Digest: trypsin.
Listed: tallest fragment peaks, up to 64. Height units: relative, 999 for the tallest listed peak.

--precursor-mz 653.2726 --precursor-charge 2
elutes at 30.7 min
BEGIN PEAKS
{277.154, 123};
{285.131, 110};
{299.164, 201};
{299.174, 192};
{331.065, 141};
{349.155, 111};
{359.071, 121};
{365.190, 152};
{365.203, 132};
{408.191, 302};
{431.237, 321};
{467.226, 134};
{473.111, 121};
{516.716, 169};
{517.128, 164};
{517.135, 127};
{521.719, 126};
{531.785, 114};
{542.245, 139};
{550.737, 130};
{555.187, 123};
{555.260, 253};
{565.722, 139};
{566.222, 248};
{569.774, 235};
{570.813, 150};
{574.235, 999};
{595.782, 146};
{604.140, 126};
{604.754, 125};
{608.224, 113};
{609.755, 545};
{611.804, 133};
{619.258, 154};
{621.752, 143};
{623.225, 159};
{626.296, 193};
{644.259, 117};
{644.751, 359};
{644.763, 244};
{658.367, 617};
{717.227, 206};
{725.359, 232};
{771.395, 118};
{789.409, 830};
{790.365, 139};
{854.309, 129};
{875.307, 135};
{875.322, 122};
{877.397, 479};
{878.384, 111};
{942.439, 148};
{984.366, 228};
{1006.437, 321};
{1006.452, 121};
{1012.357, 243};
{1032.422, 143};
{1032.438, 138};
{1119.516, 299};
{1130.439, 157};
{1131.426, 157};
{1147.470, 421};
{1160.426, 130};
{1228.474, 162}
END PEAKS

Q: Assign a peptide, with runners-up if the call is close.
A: SADY[Phospho]MNLHFK, probability 0.99

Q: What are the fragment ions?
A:
ion	m/z
y8++	574.235
y6	789.409
y5	658.367
y9++	609.755
y8	1147.470
y3	431.237
p-NH3++	644.763
b8	1012.357
a8	984.366
y7++	516.716
y8-NH3	1130.439
y8-NH3++	565.722
y7	1032.438
b7	875.307
b4	517.135
y2-NH3	277.154
p-H2O++	644.259

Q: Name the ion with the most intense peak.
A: m/z 574.235 is assigned as y8++, that is, the last 8 residues (DYMNLHFK), charge 2+.

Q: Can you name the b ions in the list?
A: b4, b7 and b8.

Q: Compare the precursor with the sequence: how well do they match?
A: Theoretical m/z 653.2703; mass error +3.5 ppm.

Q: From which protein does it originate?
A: Protein unc-13 homolog A (UNC13A, Q9UPW8), residues 1110 to 1119; the same sequence is also encoded elsewhere (other genes: 1).